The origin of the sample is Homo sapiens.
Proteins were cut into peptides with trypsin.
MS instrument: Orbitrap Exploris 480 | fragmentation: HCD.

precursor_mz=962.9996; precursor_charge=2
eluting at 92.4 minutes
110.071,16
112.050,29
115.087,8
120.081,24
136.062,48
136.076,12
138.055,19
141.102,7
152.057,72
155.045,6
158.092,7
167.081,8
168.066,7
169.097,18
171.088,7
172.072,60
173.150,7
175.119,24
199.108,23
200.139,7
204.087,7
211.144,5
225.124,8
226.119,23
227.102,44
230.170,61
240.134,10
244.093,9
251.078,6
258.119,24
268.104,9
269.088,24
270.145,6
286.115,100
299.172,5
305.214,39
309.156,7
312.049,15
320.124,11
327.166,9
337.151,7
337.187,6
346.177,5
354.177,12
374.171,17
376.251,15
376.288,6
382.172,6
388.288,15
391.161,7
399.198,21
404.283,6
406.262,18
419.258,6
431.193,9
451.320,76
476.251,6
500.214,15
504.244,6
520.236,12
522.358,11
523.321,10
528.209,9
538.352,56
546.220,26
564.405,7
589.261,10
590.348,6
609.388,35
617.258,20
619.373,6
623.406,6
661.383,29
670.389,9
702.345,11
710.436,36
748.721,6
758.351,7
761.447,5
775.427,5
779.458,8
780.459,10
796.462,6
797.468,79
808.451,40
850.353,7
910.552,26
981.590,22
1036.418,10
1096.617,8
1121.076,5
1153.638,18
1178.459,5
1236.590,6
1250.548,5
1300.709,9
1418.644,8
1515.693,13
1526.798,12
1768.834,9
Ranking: {"NGNLPEFGDAISTASK(+304.21)": 0.99}
Modifications: a TMTpro tag on K16 | Precursor error: -0.8 ppm | Matched intensity: 46% | Backbone bonds with an ion: 13 of 15 | Protein: Talin-1 (TLN1, Q9Y490) | Species: Homo sapiens | Precursor neutral mass: 1923.985 Da | Stretches of unproven order: N1-G2, P5-E6
Ion assignments:
| m/z | ion |
|---|---|
| 120.081 | immonium F |
| 155.045 | b(2)-17 |
| 172.072 | b(2) |
| 244.093 | int(GDA) |
| 258.119 | a(3) |
| 268.104 | b(3)-18 |
| 269.088 | b(3)-17 |
| 286.115 | b(3) |
| 305.214 | whole tag |
| 320.124 | int(FGD) |
| 374.171 | int(PEF) |
| 382.172 | b(4)-17 |
| 391.161 | int(FGDA) |
| 399.198 | b(4) |
| 431.193 | int(PEFG) |
| 451.320 | y(1) |
| 538.352 | y(2) |
| 546.220 | int(PEFGD) |
| 609.388 | y(3) |
| 617.258 | int(PEFGDA) |
| 710.436 | y(4) |
| 779.458 | y(5)-18 |
| 797.468 | y(5) |
| 910.552 | y(6) |
| 981.590 | y(7) |
| 1096.617 | y(8) |
| 1153.638 | y(9) |
| 1300.709 | y(10) |
| 1526.798 | y(12) |